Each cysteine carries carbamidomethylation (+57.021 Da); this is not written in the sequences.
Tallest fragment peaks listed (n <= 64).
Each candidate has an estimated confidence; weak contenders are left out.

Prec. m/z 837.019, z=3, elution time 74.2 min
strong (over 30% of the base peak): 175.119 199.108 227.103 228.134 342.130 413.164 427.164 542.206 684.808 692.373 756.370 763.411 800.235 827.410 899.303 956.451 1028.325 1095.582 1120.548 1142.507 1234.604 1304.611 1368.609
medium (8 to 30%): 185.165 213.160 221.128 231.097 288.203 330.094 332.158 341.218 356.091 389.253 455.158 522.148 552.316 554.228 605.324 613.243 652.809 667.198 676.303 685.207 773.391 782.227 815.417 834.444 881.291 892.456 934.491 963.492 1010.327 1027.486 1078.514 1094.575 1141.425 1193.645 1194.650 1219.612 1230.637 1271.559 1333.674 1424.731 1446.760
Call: DSM(+15.99)GDYDVEIPEDAEAGM(+15.99)YTIR, 0.99
Modified residues: oxidation on M3 and oxidation on M18; Share of listed intensity explained: 61%; Bond coverage: 15 of 21; Species: Ectocarpus siliculosus
Ions assigned: y1+ 175.119, y2+ 288.203, int(PED) 342.130, y3+ 389.253, int(PEDA) 413.164, b5+ 522.148, int(PEDAE) 542.206, y4+ 552.316, int(PEDAEA) 613.243, y12-CH4SO++ 652.809, b6-H2O+ 667.198, y12-NH3++ 676.303, y12++ 684.808, b6+ 685.207, y6-CH4SO+ 692.373, y6+ 756.370, y7-CH4SO+ 763.411, b7-H2O+ 782.227, b7+ 800.235, y7+ 827.410, b8-H2O+ 881.291, y8-CH4SO+ 892.456, b8+ 899.303, y8+ 956.451, y9-CH4SO+ 963.492, b9-H2O+ 1010.327, y9+ 1027.486, y10-CH4SO+ 1078.514, b10+ 1141.425, y10+ 1142.507, y11+ 1271.559, y12-CH4SO+ 1304.611, y12+ 1368.609

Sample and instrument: The material is from Ectocarpus siliculosus. The sample: strain: Ec32; material: histones from isolated nuclei; extract: acid-extracted histones, SDS-PAGE gel band, protease digest. Digestion of the proteins employed trypsin. The instrument was Q Exactive HF-X, and the fragmentation method was HCD.